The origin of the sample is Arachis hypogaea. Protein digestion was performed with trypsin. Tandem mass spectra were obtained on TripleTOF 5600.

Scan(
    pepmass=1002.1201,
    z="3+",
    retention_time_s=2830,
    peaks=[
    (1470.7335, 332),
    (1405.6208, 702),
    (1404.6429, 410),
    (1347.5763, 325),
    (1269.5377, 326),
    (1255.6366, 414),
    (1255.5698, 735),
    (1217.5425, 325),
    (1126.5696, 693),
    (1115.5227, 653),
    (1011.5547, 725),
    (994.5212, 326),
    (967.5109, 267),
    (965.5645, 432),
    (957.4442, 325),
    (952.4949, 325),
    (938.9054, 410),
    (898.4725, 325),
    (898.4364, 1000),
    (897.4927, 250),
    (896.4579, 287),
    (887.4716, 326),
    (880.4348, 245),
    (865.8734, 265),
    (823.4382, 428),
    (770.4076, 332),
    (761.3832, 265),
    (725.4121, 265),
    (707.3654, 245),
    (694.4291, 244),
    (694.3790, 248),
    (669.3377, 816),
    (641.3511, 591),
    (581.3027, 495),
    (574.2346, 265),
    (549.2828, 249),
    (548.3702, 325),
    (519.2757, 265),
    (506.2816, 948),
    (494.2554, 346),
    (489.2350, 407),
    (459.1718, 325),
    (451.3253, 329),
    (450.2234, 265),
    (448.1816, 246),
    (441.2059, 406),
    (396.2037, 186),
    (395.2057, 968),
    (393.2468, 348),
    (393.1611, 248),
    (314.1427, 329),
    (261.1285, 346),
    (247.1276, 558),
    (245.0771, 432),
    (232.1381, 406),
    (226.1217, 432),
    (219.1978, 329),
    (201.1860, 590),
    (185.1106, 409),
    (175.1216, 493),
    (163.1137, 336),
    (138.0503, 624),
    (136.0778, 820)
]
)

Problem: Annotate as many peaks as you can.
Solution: 175.1216 (y1+ +R) | 232.1381 (y2+ +G) | 395.2057 (y3+ +Y) | 581.3027 (y5+ +SV) | 694.3790 (y6+ +L) | 823.4382 (y7+ +E) | 1115.5227 (y9+ +YE) | 1404.6429 (y12+ +GMT) | 506.2816 (b2+ +(+304.21)-SN) | 669.3377 (b3+ +Y) | 770.4076 (b4+ +T) | 898.4725 (b5+ +Q) | 1011.5547 (b6+ +L) | 1126.5696 (b7+ +D) | 880.4348 (b5-H2O+) | 994.5212 (b6-NH3+) | 641.3511 (a3+) | 459.1718 (int. DEVD) | 136.0778 (imm Y)

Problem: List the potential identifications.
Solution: (+304.21)-SNYTQLDEVDMGMTYEELSVYGR (0.99)

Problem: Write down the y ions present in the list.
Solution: y1, y2, y3, y5, y6, y7, y9 and y12.

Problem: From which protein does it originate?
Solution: Glutamine-dependent NAD(+) synthetase (Ahy_A04g019399, A0A445DG18), residues 580 to 602 (other genes whose proteins hold it: 1).

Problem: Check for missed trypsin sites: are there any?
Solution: No site was missed.